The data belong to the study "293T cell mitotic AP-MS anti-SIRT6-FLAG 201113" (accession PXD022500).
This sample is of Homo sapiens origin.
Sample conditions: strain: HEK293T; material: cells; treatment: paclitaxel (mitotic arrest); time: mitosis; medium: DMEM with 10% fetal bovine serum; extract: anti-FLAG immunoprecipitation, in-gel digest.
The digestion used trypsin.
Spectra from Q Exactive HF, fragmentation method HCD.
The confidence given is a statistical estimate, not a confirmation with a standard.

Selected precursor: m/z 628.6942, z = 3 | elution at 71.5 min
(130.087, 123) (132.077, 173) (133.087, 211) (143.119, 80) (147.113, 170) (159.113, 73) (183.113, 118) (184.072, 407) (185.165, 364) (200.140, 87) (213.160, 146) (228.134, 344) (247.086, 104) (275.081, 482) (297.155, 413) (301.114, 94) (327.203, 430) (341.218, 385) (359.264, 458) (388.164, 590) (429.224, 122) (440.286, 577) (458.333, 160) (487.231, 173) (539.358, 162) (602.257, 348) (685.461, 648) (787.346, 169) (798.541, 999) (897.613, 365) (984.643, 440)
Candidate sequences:
1. (cam)-GC(cam)IVDANLSVLNLVIVK, 90%
Calculated mass: 1883.0550 Da
Intensity explained: 81%
Protein's organism: Homo sapiens
Residues the ladder does not order: G1-C2, A6-N7, N12-L13, I15-V16
Peaks accounted for:
130.087 y1-NH3
147.113 y1
185.165 int. IV-CO
200.140 int. NL-CO
213.160 int. IV
228.134 int. NL
247.086 a2
275.081 b2
301.114 int. DAN
327.203 int. VLN
341.218 int. LNL
359.264 y3
388.164 b3
440.286 int. VLNL
458.333 y4
487.231 b4
602.257 b5
685.461 y6
787.346 b7
798.541 y7
897.613 y8
984.643 y9